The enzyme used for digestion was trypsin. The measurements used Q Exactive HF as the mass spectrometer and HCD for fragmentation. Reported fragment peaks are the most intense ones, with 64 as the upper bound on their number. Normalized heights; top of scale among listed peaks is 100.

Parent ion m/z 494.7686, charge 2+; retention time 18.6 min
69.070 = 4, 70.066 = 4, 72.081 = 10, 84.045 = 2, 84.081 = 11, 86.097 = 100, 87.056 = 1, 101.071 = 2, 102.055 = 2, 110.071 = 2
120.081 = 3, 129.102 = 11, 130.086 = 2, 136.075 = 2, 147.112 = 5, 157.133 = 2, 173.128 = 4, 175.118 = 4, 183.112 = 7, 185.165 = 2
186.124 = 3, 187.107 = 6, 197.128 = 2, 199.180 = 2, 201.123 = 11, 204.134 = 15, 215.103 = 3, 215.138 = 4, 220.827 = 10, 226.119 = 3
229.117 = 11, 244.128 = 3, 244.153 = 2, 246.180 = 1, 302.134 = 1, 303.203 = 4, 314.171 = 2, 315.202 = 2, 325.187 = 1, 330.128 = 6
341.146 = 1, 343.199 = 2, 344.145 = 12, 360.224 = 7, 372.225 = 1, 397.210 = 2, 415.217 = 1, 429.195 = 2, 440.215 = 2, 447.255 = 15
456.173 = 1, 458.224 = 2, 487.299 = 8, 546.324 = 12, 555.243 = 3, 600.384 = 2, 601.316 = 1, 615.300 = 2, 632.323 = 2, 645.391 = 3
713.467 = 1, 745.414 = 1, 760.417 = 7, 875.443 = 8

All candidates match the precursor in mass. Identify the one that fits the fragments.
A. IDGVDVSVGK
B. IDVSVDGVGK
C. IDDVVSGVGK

C. The b and y ions that match come to 6 for A, 8 for B and 11 for C.

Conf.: 99%
Peak labels: 147.112 y1+ | 204.134 y2+ | 303.203 y3+ | 360.224 y4+ | 447.255 y5+ | 546.324 y6+ | 645.391 y7+ | 760.417 y8+ | 875.443 y9+ | 229.117 b2+ | 344.145 b3+ | 129.102 y1-H2O+ | 130.086 y1-NH3+ | 186.124 y2-H2O+ | 187.107 y2-NH3+ | 343.199 y4-NH3+ | 201.123 a2+ | 215.103 int(DV) | 226.119 int(VSG-H2O) | 244.128 int(VSG) | 314.171 int(DVV) | 330.128 int(DDV) | 429.195 int(DDVV) | 72.081 immonium V | 84.081 immonium K-NH3 | 86.097 immonium L/I